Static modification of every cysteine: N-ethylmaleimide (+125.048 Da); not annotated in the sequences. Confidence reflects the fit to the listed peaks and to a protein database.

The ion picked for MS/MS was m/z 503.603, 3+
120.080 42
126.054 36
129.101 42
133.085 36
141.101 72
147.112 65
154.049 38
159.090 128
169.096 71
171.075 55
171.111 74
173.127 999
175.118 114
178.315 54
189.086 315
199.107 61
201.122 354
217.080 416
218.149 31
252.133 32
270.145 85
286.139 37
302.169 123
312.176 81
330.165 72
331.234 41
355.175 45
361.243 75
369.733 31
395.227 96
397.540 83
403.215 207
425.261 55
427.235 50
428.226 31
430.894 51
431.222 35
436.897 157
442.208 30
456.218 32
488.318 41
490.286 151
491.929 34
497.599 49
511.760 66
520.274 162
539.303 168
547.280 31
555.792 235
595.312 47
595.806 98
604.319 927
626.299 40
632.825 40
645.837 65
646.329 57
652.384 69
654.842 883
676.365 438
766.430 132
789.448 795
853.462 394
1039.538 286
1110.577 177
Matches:
- SITPAWSNLNLHR | almost certain, 99%
Mods: none | Calculated monoisotopic mass: 1507.7896 Da | Bond coverage: 11 of 12 | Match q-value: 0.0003
Annotation: 141.101 (PA-CO internal), 159.090 (immonium W), 169.096 (PA internal), 171.111 (TP-CO internal), 173.127 (a2), 175.118 (y1), 199.107 (TP internal), 201.122 (b2), 252.133 (TPA-H2O internal), 270.145 (TPA internal), 302.169 (b3), 312.176 (y2), 355.175 (PAW internal), 403.215 (y10 3+), 425.261 (y3), 427.235 (y7 2+), 436.897 (y11 3+), 442.208 (PAWS internal), 497.599 (parent-H2O 3+), 511.760 (y8-NH3 2+), 520.274 (y8 2+), 539.303 (y4), 547.280 (y9-NH3 2+), 555.792 (y9 2+), 595.312 (y10-H2O 2+), 595.806 (y10-NH3 2+), 604.319 (y10 2+), 645.837 (y11-H2O 2+), 646.329 (y11-NH3 2+), 652.384 (y5), 654.842 (y11 2+), 766.430 (y6), 853.462 (y7), 1039.538 (y8), 1110.577 (y9)

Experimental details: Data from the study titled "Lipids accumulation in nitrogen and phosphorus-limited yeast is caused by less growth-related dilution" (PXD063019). Species listed for the study: Yarrowia lipolytica and Rhodotorula toruloides. Sample conditions: strain: IFO0880; material: cells; method: label-free data-dependent acquisition, Orbitrap Fusion Lumos. The digesting enzyme was trypsin. The experiment used HCD for fragmentation.